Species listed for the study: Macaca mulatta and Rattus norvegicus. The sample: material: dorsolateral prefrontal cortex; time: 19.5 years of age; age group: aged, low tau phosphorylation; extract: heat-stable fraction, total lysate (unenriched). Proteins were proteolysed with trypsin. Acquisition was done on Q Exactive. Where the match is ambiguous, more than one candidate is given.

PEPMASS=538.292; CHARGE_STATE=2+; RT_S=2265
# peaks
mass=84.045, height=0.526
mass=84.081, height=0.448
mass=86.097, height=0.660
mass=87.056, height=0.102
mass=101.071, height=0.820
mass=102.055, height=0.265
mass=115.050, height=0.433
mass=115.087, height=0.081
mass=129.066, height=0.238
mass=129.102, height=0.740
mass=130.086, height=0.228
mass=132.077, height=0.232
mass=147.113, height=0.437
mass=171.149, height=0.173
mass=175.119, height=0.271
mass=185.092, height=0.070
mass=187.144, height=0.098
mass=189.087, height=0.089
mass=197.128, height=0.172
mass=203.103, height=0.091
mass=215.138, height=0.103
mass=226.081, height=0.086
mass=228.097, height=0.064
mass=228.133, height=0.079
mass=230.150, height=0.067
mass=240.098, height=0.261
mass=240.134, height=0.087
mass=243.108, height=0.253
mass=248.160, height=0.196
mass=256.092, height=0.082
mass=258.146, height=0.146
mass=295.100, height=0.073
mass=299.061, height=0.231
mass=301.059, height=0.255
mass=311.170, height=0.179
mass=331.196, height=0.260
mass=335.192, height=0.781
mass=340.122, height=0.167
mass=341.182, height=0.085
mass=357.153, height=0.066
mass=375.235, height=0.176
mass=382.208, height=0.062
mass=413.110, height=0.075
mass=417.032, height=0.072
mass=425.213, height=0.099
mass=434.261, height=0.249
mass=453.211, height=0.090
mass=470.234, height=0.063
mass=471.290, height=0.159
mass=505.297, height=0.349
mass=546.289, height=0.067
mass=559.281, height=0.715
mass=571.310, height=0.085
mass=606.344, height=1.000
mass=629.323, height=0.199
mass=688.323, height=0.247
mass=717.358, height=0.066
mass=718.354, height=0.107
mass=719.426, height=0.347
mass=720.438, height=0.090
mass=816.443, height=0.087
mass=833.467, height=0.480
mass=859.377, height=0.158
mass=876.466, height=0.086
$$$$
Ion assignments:
84.05 → imm(Q-NH3)
84.08 → imm(K-NH3)
86.10 → imm(L/I)
87.06 → a2
101.07 → imm(Q)
115.05 → b2
129.10 → y1-H2O
130.09 → y1-NH3
147.11 → y1
187.14 → LT-CO internal
189.09 → ST internal
197.13 → LT-H2O internal
215.14 → LT internal
226.08 → b3-NH3
228.13 → NL internal
230.15 → y2-H2O
240.13 → AVS-H2O internal
243.11 → b3
248.16 → y2
258.15 → AVS internal
335.19 → y3
340.12 → b4-NH3
357.15 → b4
434.26 → y4
453.21 → b5-NH3
470.23 → b5
505.30 → y5
606.34 → y6
719.43 → y7
816.44 → y8-NH3
833.47 → y8
First choice: GGQNLTAVSTK
Probability: 0.99
Modifications: none
Calculated monoisotopic mass: 1074.5669 Da
Explained intensity: 64%
Bonds covered: 9 of 10
Stretches of unproven order: none